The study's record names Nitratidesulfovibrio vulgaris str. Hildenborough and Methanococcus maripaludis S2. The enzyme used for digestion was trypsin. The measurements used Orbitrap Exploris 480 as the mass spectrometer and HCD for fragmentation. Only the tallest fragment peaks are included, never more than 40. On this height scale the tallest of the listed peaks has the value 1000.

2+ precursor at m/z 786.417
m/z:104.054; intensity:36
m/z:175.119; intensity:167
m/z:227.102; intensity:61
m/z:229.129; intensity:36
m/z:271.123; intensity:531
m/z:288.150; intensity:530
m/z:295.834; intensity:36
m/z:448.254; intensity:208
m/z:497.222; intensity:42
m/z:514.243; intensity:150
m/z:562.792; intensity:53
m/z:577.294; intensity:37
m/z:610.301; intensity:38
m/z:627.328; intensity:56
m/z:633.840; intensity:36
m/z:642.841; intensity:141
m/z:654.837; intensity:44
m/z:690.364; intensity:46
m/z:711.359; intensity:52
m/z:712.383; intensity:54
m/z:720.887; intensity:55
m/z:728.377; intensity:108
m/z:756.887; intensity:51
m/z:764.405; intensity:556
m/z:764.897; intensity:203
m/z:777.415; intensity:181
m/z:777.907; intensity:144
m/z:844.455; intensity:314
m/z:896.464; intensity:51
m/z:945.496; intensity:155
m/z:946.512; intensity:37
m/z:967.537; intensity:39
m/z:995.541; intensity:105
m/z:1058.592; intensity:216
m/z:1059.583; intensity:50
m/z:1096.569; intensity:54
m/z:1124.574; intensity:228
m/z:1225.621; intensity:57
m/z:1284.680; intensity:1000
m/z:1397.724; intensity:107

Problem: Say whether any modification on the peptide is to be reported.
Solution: No, none to report.

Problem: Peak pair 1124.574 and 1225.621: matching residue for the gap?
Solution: Measured gap 101.047 versus residue mass 101.048: a match to threonine (T).

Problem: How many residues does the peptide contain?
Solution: Residue count: 14.

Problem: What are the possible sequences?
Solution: MRPELTPAVETTAR, 99%

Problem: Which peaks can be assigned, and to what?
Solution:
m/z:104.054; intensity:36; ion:M immonium
m/z:175.119; intensity:167; ion:y1+
m/z:227.102; intensity:61; ion:int. PE
m/z:229.129; intensity:36; ion:y2-NH3+
m/z:271.123; intensity:531; ion:b2-NH3+
m/z:288.150; intensity:530; ion:b2+
m/z:295.834; intensity:36; ion:unassigned
m/z:448.254; intensity:208; ion:y4+
m/z:497.222; intensity:42; ion:b4-NH3+
m/z:514.243; intensity:150; ion:b4+
m/z:562.792; intensity:53; ion:b10++
m/z:577.294; intensity:37; ion:y5+
m/z:610.301; intensity:38; ion:b5-NH3+
m/z:627.328; intensity:56; ion:b5+
m/z:633.840; intensity:36; ion:y12-H2O++
m/z:642.841; intensity:141; ion:y12++
m/z:654.837; intensity:44; ion:b12-H2O++
m/z:690.364; intensity:46; ion:b13-H2O++
m/z:711.359; intensity:52; ion:b6-NH3+
m/z:712.383; intensity:54; ion:y13-NH3++
m/z:720.887; intensity:55; ion:y13++
m/z:728.377; intensity:108; ion:b6+
m/z:756.887; intensity:51; ion:unassigned
m/z:764.405; intensity:556; ion:unassigned
m/z:764.897; intensity:203; ion:unassigned
m/z:777.415; intensity:181; ion:p-H2O++
m/z:777.907; intensity:144; ion:p-NH3++
m/z:844.455; intensity:314; ion:y8+
m/z:896.464; intensity:51; ion:b8+
m/z:945.496; intensity:155; ion:y9+
m/z:946.512; intensity:37; ion:unassigned
m/z:967.537; intensity:39; ion:a9+
m/z:995.541; intensity:105; ion:b9+
m/z:1058.592; intensity:216; ion:y10+
m/z:1059.583; intensity:50; ion:unassigned
m/z:1096.569; intensity:54; ion:unassigned
m/z:1124.574; intensity:228; ion:b10+
m/z:1225.621; intensity:57; ion:b11+
m/z:1284.680; intensity:1000; ion:y12+
m/z:1397.724; intensity:107; ion:b13+

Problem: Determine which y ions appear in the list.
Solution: y1, y4, y5, y8, y9, y10, y12 and y13.

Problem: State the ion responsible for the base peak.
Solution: Peak m/z 1284.680 -> y12+: the last 12 residues (PELTPAVETTAR), charge 1+.

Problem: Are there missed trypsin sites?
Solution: Missed cleavages: none.